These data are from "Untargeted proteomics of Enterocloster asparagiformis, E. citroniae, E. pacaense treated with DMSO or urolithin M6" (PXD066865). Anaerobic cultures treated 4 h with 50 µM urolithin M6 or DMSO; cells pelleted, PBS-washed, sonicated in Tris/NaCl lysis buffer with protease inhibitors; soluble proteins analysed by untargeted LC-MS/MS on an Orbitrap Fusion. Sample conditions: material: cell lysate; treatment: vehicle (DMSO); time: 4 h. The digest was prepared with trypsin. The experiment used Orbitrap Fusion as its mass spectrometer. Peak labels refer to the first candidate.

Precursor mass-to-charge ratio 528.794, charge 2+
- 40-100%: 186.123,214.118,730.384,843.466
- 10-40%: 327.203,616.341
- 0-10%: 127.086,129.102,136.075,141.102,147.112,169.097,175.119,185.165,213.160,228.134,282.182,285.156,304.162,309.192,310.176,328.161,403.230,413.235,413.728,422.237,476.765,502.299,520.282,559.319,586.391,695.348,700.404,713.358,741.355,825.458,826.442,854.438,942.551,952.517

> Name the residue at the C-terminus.
Arginine [R].

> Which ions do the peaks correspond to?
175.119 is y1 | 304.162 is y2 | 403.230 is y3 | 502.299 is y4 | 559.319 is y5 | 616.341 is y6 | 730.384 is y7 | 843.466 is y8 | 422.237 is y8++ | 214.118 is b2 | 327.203 is b3 | 713.358 is y7-NH3 | 825.458 is y8-H2O | 826.442 is y8-NH3 | 413.235 is y8-H2O++ | 413.728 is y8-NH3++ | 309.192 is b3-H2O | 310.176 is b3-NH3 | 186.123 is a2 | 520.282 is precursor-NH3++ | 185.165 is int(VI-CO) | 213.160 is int(VI) | 228.134 is int(IN) | 285.156 is int(ING) | 328.161 is int(NGGV)

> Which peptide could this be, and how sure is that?
NVINGGVVER 99%

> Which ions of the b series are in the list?
b2 and b3.